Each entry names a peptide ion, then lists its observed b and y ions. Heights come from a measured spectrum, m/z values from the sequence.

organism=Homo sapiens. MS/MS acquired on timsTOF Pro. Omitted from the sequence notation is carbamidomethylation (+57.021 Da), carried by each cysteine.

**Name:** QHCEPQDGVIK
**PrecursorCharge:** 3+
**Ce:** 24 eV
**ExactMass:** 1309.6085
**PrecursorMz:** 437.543
m/z: 260.197; int: 95.6; id: y2
m/z: 378.716; int: 80.7; id: y7 2+
m/z: 416.287; int: 53.5; id: y4
m/z: 426.155; int: 35.1; id: b3
m/z: 531.314; int: 72.8; id: y5
m/z: 555.198; int: 100.0; id: b4
m/z: 659.372; int: 79.8; id: y6
m/z: 756.425; int: 19.3; id: y7

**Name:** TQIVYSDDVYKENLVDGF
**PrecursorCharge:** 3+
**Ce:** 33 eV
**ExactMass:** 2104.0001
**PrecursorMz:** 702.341
m/z: 230.114; int: 46.2; id: b2
m/z: 338.135; int: 19.0; id: y3
m/z: 343.198; int: 52.9; id: b3
m/z: 437.203; int: 39.0; id: y4
m/z: 442.266; int: 100.0; id: b4
m/z: 605.329; int: 52.4; id: b5
m/z: 664.330; int: 39.5; id: y6
m/z: 692.361; int: 24.8; id: b6
m/z: 721.346; int: 15.2; id: b12 2+
m/z: 778.367; int: 18.1; id: b13 2+
m/z: 807.388; int: 31.0; id: b7
m/z: 832.378; int: 35.2; id: y14 2+
m/z: 834.909; int: 31.4; id: b14 2+
m/z: 884.444; int: 26.2; id: b15 2+
m/z: 921.468; int: 40.9; id: y8
m/z: 922.415; int: 43.8; id: b8
m/z: 1021.484; int: 43.8; id: b9
m/z: 1084.531; int: 8.6; id: y9
m/z: 1184.547; int: 4.3; id: b10

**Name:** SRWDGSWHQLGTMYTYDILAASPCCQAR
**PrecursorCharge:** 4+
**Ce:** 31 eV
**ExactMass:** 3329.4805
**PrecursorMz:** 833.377
m/z: 396.168; int: 100.0; id: y6 2+
m/z: 439.684; int: 62.5; id: y7 2+
m/z: 475.203; int: 49.4; id: y8 2+
m/z: 545.247; int: 31.2; id: b4
m/z: 567.263; int: 55.0; id: y10 2+
m/z: 570.752; int: 21.9; id: b9 2+
m/z: 627.294; int: 68.8; id: b10 2+
m/z: 694.276; int: 27.5; id: y5
m/z: 771.849; int: 39.4; id: b13 2+
m/z: 791.329; int: 85.6; id: y6
m/z: 813.374; int: 23.1; id: y14 2+
m/z: 853.381; int: 43.8; id: b14 2+
m/z: 875.379; int: 38.7; id: b7
m/z: 878.361; int: 35.6; id: y7
m/z: 903.904; int: 53.1; id: b15 2+
m/z: 949.398; int: 85.6; id: y8
m/z: 985.436; int: 46.2; id: b16 2+
m/z: 1020.435; int: 44.4; id: y9
m/z: 1042.950; int: 51.3; id: b17 2+
m/z: 1099.492; int: 98.7; id: b18 2+
m/z: 1133.519; int: 46.2; id: y10
m/z: 1156.034; int: 38.7; id: b19 2+
m/z: 1191.552; int: 40.0; id: b20 2+
m/z: 1253.581; int: 38.1; id: b10

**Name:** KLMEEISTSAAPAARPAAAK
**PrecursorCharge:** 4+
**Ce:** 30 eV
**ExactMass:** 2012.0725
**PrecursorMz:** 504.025
m/z: 218.150; int: 58.9; id: y2
m/z: 360.224; int: 39.9; id: y4
m/z: 373.227; int: 80.4; id: b3
m/z: 426.756; int: 79.8; id: y9 2+
m/z: 457.277; int: 30.1; id: y5
m/z: 462.275; int: 44.5; id: y10 2+
m/z: 502.269; int: 41.0; id: b4
m/z: 541.309; int: 44.5; id: y12 2+
m/z: 581.295; int: 43.4; id: b11 2+
m/z: 613.378; int: 24.3; id: y6
m/z: 631.312; int: 71.7; id: b5
m/z: 635.349; int: 20.2; id: y14 2+
m/z: 684.415; int: 15.6; id: y7
m/z: 744.396; int: 33.5; id: b6
m/z: 755.452; int: 79.2; id: y8
m/z: 852.505; int: 100.0; id: y9
m/z: 923.542; int: 46.8; id: y10
m/z: 994.579; int: 15.6; id: y11
m/z: 1019.508; int: 35.3; id: b9
m/z: 1081.611; int: 67.0; id: y12

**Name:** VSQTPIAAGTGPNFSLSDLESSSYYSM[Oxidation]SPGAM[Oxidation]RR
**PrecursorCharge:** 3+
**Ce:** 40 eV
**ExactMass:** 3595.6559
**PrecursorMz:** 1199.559
m/z: 187.108; int: 6.5; id: b2
m/z: 315.166; int: 54.3; id: b3
m/z: 416.214; int: 51.5; id: b4
m/z: 513.267; int: 51.5; id: b5
m/z: 626.351; int: 41.3; id: b6
m/z: 697.388; int: 31.2; id: b7
m/z: 768.425; int: 56.5; id: b8
m/z: 825.446; int: 53.6; id: b9
m/z: 927.411; int: 58.7; id: y16 2+
m/z: 1084.983; int: 43.5; id: y19 2+
m/z: 1336.092; int: 54.3; id: y24 2+
m/z: 1415.126; int: 42.0; id: y26 2+
m/z: 1450.645; int: 60.2; id: y27 2+
m/z: 1542.705; int: 100.0; id: y29 2+

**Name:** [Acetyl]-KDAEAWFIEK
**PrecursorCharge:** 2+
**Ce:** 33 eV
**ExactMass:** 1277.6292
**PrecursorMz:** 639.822
m/z: 286.140; int: 34.8; id: b2
m/z: 357.177; int: 100.0; id: b3
m/z: 486.219; int: 62.6; id: b4
m/z: 793.424; int: 43.0; id: y6
m/z: 922.467; int: 31.6; id: y7
m/z: 993.504; int: 53.8; id: y8
m/z: 1108.531; int: 72.2; id: y9